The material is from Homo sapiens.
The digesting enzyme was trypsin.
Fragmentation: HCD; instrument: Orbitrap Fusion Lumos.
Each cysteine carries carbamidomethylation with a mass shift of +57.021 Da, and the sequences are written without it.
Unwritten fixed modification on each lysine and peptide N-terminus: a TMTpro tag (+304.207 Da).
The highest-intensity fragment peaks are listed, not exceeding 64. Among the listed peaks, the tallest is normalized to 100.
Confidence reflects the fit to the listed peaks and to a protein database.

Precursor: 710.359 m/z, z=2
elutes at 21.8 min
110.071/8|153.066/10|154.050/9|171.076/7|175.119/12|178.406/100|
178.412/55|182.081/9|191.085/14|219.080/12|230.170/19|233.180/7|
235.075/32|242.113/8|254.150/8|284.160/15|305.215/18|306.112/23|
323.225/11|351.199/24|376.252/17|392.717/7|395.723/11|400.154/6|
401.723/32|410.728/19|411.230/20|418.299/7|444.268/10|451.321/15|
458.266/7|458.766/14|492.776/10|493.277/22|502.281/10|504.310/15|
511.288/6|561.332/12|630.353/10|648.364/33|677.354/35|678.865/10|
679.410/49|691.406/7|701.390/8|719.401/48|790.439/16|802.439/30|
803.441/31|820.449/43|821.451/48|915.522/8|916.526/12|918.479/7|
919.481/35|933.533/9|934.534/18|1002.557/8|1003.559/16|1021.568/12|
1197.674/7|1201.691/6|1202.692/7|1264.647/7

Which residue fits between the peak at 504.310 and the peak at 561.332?
The gap amounts to 57.022; the matching residue is glycine (G) at residue mass 57.021.

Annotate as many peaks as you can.
182.081 y1 +Y | 400.154 y3 +M(+15.99)A | 376.252 b1 +A | 504.310 b3 +GA | 561.332 b4 +G | 648.364 b5 +S | 719.401 b6 +A | 820.449 b7 +T | 933.533 b8 +L | 630.353 b5-H2O | 701.390 b6-H2O | 802.439 b7-H2O | 915.522 b8-H2O | 1002.557 b9-H2O | 691.406 a6 | 306.112 int(SM(+15.99)A) | 305.215 tag ion | 803.441 b7-H2O isotope

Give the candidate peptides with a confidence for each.
AGAGSATLSM(+15.99)AY, confident

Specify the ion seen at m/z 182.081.
Peak m/z 182.081 -> y1: the last residue (Y), charge 1+.

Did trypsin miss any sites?
The peptide contains none.